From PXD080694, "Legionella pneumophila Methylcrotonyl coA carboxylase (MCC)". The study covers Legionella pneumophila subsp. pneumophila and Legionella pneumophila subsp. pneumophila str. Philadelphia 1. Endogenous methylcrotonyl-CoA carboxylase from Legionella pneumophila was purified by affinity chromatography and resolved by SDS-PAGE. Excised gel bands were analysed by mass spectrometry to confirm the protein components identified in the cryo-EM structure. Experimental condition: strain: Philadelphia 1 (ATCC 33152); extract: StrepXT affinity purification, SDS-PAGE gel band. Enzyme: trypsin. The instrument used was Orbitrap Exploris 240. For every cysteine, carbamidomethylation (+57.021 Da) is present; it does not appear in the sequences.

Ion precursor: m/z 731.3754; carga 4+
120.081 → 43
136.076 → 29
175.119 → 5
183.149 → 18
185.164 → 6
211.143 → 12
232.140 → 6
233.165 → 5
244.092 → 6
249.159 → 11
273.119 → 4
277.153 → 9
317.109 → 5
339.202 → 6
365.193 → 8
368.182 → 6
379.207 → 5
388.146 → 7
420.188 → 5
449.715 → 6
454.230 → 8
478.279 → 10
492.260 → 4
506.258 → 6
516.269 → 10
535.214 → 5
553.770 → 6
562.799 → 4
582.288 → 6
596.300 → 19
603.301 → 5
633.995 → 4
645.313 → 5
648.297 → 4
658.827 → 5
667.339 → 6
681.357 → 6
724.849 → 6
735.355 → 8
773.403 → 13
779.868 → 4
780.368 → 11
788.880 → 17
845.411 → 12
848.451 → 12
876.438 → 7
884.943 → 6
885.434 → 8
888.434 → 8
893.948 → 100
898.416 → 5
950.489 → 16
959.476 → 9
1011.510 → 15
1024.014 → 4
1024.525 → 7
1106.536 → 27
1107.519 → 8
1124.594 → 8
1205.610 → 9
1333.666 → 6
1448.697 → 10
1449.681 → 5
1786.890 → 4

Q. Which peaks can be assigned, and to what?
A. [(175.12, "y1"), (232.14, "y2"), (379.21, "y3"), (516.27, "y4"), (645.31, "y5"), (773.40, "y6"), (888.43, "y7"), (959.48, "y8"), (1106.54, "y9"), (553.77, "y9++"), (1205.61, "y10"), (603.30, "y10++"), (1333.67, "y11"), (667.34, "y11++"), (1448.70, "y12"), (724.85, "y12++"), (788.88, "y13++"), (845.41, "y14++"), (1786.89, "y15"), (893.95, "y15++"), (596.30, "y15+++"), (950.49, "y16++"), (634.00, "y16+++"), (1024.01, "y17++"), (277.15, "b2"), (876.44, "b9"), (658.83, "y11-NH3++"), (779.87, "y13-H2O++"), (780.37, "y13-NH3++"), (884.94, "y15-H2O++"), (885.43, "y15-NH3++"), (249.16, "a2"), (848.45, "a9"), (183.15, "LP-CO internal"), (211.14, "LP internal"), (244.09, "QD internal"), (273.12, "SGGA internal"), (317.11, "DSGG internal"), (339.20, "PLQ internal"), (454.23, "PLQD internal"), (582.29, "PLQDQ internal"), (681.36, "PLQDQV internal"), (120.08, "imm(F)"), (136.08, "imm(Y)"), (1024.53, "y17++ isotope")]

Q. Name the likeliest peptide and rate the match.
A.
1. IYLVDSGGAFLPLQDQVFADKEHFGR | near certain

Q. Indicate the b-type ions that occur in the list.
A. b2 and b9.

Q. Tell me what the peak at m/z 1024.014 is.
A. The peak at m/z 1024.014 is assigned to y17++, which represents the last 17 residues (FLPLQDQVFADKEHFGR), charge 2+.

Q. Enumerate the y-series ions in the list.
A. y1, y2, y3, y4, y5, y6, y7, y8, y9, y10, y11, y12, y13, y14, y15, y16 and y17.

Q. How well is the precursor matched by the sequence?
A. Calculated m/z: 731.3751; error: +0.4 ppm.